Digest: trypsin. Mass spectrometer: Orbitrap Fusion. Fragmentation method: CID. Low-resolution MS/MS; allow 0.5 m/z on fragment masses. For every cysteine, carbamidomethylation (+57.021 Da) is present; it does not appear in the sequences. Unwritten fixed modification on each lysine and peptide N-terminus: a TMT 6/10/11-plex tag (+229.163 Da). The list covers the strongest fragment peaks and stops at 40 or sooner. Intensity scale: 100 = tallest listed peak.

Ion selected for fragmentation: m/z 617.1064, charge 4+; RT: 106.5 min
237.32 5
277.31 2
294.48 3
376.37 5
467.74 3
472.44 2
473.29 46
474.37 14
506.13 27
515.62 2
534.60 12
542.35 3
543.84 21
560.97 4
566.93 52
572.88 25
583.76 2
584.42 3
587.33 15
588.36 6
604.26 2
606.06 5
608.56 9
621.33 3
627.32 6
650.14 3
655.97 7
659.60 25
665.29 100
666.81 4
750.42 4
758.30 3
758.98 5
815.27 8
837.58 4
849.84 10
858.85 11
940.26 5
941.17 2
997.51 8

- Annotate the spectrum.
  665.29	b13+++
473.29	y2
506.13	b9+++
572.88	b11+++
543.84	b10+++
587.33	y3
474.37	y2 13C
858.85	b11++
849.84	b11-H2O++ or b11-NH3++
588.36	y3 13C
376.37	y1
237.32	y2++
837.58	y5
750.42	y4

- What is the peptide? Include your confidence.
  KDTILHSFDISYNPK
Est. probability: 99%

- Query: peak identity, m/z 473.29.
  Peak at m/z 473.29, assigned y2: the last 2 residues (PK), charge 1+.

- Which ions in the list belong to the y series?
  y1, y2, y3, y4 and y5.

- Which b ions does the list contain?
  b9, b10, b11 and b13.

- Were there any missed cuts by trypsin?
  Yes: after K1 (1 in all).